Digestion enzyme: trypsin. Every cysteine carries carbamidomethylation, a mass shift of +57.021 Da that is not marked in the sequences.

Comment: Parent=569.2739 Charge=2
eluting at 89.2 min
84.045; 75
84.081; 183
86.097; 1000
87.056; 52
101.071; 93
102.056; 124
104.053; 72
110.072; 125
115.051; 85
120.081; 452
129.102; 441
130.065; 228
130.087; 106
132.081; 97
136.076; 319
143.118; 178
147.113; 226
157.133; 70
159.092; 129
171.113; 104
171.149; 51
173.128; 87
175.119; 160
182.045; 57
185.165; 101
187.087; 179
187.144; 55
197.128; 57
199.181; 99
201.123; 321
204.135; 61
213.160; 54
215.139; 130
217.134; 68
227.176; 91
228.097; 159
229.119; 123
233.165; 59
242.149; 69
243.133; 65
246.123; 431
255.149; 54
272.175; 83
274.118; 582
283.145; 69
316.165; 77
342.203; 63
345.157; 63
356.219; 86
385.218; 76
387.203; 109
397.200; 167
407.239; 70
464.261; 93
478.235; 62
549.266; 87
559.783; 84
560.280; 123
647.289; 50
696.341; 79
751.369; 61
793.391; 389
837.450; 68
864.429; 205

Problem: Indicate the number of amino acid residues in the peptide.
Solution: 10 residues long.

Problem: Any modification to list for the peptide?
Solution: No, none to report.

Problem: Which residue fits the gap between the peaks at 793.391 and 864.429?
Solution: Gap of 71.038 observed, consistent with residue mass 71.037 for alanine (A).

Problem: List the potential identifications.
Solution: SWAPFAAMEK
Est. probability: 0.99

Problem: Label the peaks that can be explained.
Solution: 84.045 (imm. E-H2O), 84.081 (imm. K-NH3), 102.056 (imm. E), 104.053 (imm. M), 120.081 (imm. F), 129.102 (y1-H2O), 130.087 (y1-NH3), 147.113 (y1), 159.092 (imm. W), 246.123 (a2), 274.118 (b2), 316.165 (internal-APF), 345.157 (b3), 387.203 (internal-APFA), 397.200 (y7^2), 478.235 (y4), 549.266 (y5), 647.289 (internal-PFAAME), 696.341 (y6), 793.391 (y7), 864.429 (y8)

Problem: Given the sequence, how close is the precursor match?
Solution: Referenced to the computed m/z of 569.2735, the error is +0.7 ppm.